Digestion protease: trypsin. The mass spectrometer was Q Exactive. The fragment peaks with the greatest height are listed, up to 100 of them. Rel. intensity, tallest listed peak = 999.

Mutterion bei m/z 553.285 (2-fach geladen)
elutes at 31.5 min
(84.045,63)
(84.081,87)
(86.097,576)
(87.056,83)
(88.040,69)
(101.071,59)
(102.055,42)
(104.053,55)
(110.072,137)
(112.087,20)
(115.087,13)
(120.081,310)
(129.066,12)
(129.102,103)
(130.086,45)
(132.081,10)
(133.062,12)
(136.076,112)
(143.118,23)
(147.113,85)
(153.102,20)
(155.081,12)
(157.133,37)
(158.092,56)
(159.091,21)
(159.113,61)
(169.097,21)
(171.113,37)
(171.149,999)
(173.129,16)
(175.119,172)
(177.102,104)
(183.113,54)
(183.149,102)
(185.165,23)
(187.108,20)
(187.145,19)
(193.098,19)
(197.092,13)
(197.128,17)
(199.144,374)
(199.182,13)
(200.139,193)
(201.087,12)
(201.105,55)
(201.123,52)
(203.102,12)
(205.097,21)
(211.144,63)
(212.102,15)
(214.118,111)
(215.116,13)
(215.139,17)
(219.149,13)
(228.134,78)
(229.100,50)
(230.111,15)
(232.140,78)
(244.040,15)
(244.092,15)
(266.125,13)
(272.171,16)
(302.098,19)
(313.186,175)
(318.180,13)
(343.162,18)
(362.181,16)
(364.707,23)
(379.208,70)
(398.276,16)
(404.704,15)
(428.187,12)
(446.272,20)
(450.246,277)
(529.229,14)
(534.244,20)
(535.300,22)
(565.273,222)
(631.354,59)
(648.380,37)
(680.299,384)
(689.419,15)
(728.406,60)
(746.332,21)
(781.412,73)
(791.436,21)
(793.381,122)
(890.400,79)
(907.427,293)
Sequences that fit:
* VVNLDDAFGR - high
Formula: C48H76N14O16
Backbone bonds with an ion: 8 of 9
Residues the ladder does not order: none
Assigned peaks: 86.097 imm(L/I), 87.056 imm(N), 88.040 imm(D), 112.087 imm(R-17), 120.081 imm(F), 158.092 y1-17, 171.149 a2, 175.119 y1, 177.102 FG-28 internal, 199.144 b2, 200.139 NL-28 internal, 205.097 FG internal, 214.118 VN internal, 215.116 y2-17, 228.134 NL internal, 232.140 y2, 302.098 DDA internal, 313.186 b3, 343.162 NLD internal, 362.181 y3-17, 379.208 y3, 450.246 y4, 565.273 y5, 680.299 y6, 793.381 y7, 890.400 y8-17, 907.427 y8